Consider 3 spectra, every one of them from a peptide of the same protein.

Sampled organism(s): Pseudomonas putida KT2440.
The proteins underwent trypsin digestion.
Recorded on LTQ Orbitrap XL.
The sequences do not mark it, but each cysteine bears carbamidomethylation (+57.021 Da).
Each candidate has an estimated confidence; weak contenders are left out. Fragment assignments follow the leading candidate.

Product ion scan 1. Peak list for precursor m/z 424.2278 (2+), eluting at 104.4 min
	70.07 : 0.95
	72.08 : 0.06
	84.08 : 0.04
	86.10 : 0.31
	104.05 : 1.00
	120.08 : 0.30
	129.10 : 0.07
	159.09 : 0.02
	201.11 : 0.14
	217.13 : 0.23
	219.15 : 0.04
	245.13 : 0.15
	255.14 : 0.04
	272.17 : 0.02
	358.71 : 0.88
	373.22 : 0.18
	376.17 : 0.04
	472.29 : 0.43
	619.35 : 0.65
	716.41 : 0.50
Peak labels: 272.17: y2, 373.22: y3, 472.29: y4, 619.35: y5, 716.41: y6, 358.71: y6^2+, 376.17: b3, 255.14: y2-NH3, 201.11: a2, 217.13: int PF-CO, 245.13: int PF, 70.07: imm. P, 72.08: imm. V, 104.05: imm. M, 120.08: imm. F
Assignment: MPFVTPR
Posterior probability: 99%
Other contenders: none in contention

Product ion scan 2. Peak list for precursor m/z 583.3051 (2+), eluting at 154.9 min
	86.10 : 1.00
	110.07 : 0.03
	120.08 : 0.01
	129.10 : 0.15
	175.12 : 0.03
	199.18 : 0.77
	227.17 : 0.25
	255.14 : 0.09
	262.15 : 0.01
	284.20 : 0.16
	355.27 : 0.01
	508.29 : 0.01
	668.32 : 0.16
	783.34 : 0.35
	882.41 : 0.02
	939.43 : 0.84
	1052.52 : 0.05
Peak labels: 175.12: y1, 262.15: y2, 508.29: y4, 668.32: y5, 783.34: y6, 882.41: y7, 939.43: y8, 1052.52: y9, 227.17: b2, 284.20: b3, 199.18: a2, 86.10: imm. L/I, 120.08: imm. F
Assignment: LLGVDCFVSR
Posterior probability: 99%
Other contenders: none in contention

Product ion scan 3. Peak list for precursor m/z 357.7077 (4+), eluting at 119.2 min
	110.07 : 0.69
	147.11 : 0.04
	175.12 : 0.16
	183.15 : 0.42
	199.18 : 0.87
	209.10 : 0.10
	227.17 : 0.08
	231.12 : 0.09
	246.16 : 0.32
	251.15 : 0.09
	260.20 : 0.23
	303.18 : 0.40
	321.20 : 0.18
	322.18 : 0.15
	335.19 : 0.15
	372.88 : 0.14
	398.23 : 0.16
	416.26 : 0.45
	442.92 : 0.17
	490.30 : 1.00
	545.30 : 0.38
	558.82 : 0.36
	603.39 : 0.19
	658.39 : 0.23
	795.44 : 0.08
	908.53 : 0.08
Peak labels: 175.12: y1, 246.16: y2, 303.18: y3, 416.26: y4, 545.30: y5, 658.39: y6, 795.44: y7, 398.23: y7^2+, 908.53: y8, 558.82: y10^2+, 372.88: y10^3+, 442.92: y12^3+, 209.10: int HA, 251.15: int LH, 322.18: int LHA, 110.07: imm. H
Assignment: TPLHALHLELGAR
Posterior probability: 85%
Other contenders: TPLHALHIELGAR (10%)
Leucine and isoleucine cannot be told apart here.

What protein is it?
aminomethyltransferase (gcvT-I, Q88P67).

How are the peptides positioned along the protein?
TPLHALHLELGAR (8-20), LLGVDCFVSR (179-188), MPFVTPR (363-369).

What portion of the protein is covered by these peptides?
The covered part amounts to 30 of 373 residues (8%).